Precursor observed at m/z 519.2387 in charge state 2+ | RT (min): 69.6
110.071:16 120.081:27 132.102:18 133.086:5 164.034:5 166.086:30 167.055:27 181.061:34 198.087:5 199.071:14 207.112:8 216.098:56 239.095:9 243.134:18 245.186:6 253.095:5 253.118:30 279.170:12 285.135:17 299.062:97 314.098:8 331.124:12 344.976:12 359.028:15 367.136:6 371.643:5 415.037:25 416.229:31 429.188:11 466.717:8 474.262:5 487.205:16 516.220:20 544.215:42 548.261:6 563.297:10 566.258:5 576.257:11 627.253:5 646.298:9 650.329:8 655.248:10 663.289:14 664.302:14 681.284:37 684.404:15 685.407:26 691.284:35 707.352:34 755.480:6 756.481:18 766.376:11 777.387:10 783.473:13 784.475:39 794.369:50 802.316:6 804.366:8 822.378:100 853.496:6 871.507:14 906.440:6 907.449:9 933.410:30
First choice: SQDGSFHFL
Confidence in the match: confident
Modified residues: none; Molecular formula: C47H64N12O15; Theoretical neutral mass: 1036.4614 Da; Precursor error: +1.4 ppm; Explained intensity: 34%; Cleavages seen: 7 of 8; From protein: Acetyl-CoA carboxylase 2 (ACACB, O00763); Protein positions: 571-579; Protein's organism: Homo sapiens; Precursor neutral mass: 1036.463 Da; Order taken from the database: S1-Q2
Ions assigned:
110.071  immonium H
120.081  immonium F
132.102  y1+
198.087  b2-H2O+
199.071  b2-NH3+
216.098  b2+
279.170  y2+
314.098  b3-NH3+
331.124  b3+
371.643  b7-NH3++
416.229  y3+
429.188  internal-GSFH
466.717  y8-H2O++
563.297  y4+
650.329  y5+
707.352  y6+
804.366  y7-H2O+
822.378  y7+
933.410  y8-NH3+
Probably co-isolated: VHDDVDIIL (2+, m/z 519.78): y2+ 245.186, b5+ 566.258, b6+ 681.284, b7+ 794.369, b8+ 907.449

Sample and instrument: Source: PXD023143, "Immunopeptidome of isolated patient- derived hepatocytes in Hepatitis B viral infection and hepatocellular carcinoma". The analysed material came from Homo sapiens. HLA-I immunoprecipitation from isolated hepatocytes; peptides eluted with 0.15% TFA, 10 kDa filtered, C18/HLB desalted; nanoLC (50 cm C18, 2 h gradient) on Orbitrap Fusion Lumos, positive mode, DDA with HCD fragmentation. The sample: extract: HLA-I bound peptides (immunoprecipitation). Enzyme field: none; sample not digested. Fragmentation: HCD; instrument: Orbitrap Fusion Lumos.